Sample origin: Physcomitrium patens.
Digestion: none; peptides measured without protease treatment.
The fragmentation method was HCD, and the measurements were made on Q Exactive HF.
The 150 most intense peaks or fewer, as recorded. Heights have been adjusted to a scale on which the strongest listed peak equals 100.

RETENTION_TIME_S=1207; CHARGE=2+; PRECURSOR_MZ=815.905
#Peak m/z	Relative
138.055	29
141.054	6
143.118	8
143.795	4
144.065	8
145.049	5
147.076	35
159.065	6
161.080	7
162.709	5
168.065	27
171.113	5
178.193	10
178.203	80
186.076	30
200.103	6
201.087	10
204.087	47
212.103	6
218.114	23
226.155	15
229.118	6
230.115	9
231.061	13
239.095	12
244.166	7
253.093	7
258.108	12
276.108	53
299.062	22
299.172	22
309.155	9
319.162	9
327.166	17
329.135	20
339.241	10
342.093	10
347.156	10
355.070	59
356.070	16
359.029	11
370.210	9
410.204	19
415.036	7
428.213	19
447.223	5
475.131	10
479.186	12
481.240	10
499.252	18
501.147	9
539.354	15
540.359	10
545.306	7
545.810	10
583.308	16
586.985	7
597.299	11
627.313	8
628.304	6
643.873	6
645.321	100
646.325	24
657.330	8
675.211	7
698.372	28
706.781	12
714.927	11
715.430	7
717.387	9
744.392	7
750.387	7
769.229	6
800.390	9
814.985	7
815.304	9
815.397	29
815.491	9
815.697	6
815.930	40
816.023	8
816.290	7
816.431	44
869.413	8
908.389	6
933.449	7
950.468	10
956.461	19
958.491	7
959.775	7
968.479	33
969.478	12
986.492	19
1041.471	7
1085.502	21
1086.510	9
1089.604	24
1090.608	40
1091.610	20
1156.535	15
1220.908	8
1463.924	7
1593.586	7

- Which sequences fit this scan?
  GIQASGTQGSVPTQTAQ (confidence 0.99)

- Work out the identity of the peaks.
  143.118 is a_2, 147.076 is y_1, 171.113 is b_2, 200.103 is y_2-H2O, 201.087 is y_2-NH3, 218.114 is y_2, 299.172 is b_3, 309.155 is int PTQ-H2O, 319.162 is y_3, 327.166 is int PTQ, 370.210 is b_4, 428.213 is int PTQT, 447.223 is y_4, 499.252 is int PTQTA, 597.299 is b_7-H2O, 627.313 is y_6-H2O, 645.321 is y_6, 646.325 is y_6 isotope, 744.392 is y_7, 800.390 is b_9, 869.413 is b_10-H2O, 958.491 is a_11, 968.479 is b_11-H2O, 969.478 is b_11-H2O isotope, 986.492 is b_11

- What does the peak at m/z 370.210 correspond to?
  The annotation at m/z 370.210 is b_4, which stands for the first 4 residues (GIQA), charge 1+.